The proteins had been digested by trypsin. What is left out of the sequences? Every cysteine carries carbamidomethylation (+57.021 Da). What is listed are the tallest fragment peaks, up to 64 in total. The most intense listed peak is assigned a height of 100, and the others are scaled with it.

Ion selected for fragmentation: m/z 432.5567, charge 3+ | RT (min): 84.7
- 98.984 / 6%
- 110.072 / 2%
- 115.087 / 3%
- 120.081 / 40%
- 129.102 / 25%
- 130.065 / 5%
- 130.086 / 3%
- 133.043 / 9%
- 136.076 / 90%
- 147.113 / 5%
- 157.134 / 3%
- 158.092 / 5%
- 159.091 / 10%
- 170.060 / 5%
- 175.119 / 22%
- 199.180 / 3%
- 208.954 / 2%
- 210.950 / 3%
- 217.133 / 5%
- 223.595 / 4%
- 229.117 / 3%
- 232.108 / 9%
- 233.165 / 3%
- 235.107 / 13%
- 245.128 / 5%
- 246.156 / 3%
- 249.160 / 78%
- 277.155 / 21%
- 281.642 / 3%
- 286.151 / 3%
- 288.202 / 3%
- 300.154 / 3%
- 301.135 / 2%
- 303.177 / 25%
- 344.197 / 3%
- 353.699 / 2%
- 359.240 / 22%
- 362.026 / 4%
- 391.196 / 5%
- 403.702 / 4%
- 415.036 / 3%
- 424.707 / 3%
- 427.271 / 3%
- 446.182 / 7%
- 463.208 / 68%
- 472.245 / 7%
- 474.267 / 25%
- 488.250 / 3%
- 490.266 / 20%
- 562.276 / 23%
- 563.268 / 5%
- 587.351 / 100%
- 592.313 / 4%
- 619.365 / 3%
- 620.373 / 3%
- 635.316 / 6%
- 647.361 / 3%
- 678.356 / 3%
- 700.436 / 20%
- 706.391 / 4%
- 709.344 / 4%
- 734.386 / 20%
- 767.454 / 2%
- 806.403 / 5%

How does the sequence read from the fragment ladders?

A neutral mass of 1294.648 Da follows from the precursor at m/z 432.5567 with charge 3+.

y ions in order from the C-terminus, measured from water plus a proton (19.018):
y1 175.119: +156.101 = R
y2 246.156: +71.037 = A
y3 303.177: +57.021 = G
y4 463.208: +160.031 = C(+57.02)
y5 562.276: +99.068 = V
y6 709.344: +147.068 = F
y7 806.403: +97.059 = P
Subtract the last y ion from the whole peptide (MH+): 489.25 = residues left unassigned

In the b series, reading runs from the N-terminus and begins at a proton (1.007):
b 391.196: +390.189 = residues left unassigned
b 490.266: +99.070 = V
b 734.386: +244.120 = a mass that would fit F + P, or L/I + M

From these steps alone: <390.189>VPFVCGAR.

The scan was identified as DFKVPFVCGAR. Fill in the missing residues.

DFK accounts for the 390.189 gap (calc. 390.190).
Calculated mass 1294.649 Da; observed 1294.648 Da.

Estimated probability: 99%
Annotated peaks:
Imm-F	120.081
Imm-C(cam)	133.043
y1-17	158.092
y1	175.119
y4-17^2+	223.595
y4^2+	232.108
a2	235.107
y2	246.156
y5^2+	281.642
y3-17	286.151
y3	303.177
VPF internal	344.197
b3	391.196
y7^2+	403.702
y4-17	446.182
y4	463.208
b4	490.266
y5	562.276
a6	706.391
y6	709.344
b6	734.386
y7	806.403